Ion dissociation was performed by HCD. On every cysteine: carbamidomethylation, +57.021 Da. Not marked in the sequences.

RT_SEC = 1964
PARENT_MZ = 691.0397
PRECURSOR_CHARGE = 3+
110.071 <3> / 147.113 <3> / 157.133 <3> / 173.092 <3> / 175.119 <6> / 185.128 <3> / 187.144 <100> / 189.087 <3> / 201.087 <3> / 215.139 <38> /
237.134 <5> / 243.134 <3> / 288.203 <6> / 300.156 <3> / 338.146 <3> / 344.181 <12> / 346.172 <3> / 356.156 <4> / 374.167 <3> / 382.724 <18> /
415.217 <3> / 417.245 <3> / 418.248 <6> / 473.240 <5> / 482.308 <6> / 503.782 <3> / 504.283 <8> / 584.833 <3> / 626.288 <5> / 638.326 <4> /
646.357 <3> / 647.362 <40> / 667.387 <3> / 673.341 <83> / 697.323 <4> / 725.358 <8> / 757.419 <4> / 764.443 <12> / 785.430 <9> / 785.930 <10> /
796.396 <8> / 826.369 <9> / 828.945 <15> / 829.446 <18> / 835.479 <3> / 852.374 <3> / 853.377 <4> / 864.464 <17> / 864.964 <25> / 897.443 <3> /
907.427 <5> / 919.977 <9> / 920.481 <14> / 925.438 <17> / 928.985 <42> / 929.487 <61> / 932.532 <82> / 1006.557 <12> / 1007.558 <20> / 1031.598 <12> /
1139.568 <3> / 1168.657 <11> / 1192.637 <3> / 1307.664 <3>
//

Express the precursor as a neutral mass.
2070.097 Da, the result of (m/z minus 1.00728) times 3.

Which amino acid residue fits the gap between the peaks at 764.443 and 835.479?
A difference of 71.036 is observed; it matches alanine (A), residue mass 71.037.

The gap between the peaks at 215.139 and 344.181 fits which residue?
The match is glutamate (E): gap 129.042, residue mass 129.043.

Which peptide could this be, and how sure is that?
TIEASGSSAVHVPAPGGAPPIR
How sure: confident, 99%
Competing matches: none

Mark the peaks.
187.144 a2; 932.532 y10; 929.487 y20^2 isotope; 928.985 y20^2; 215.139 b2; 864.964 y19^2 isotope; 382.724 y8^2; 829.446 y18^2 isotope; 864.464 y19^2; 828.945 y18^2; 920.481 y20-H2O^2 isotope; 1031.598 y11; 344.181 b3; 764.443 y8; 1168.657 y12; 785.930 y17^2 isotope; 919.977 y20-H2O^2; 785.430 y17^2; 482.308 y4; 288.203 y2; 175.119 y1; 237.134 int(VH); 201.087 int(EA); 173.092 int(EA-CO); 415.217 b4; 667.387 y7; 110.071 imm H; 584.833 y12^2; 1139.568 b12; 1307.664 b14; 835.479 y9; 243.134 int(IE)

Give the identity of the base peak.
You are looking at a2 at m/z 187.144, which corresponds to the first 2 residues (TI), charge 1+, minus CO.

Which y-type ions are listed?
y1, y2, y4, y7, y8, y9, y10, y11, y12, y17, y18, y19 and y20.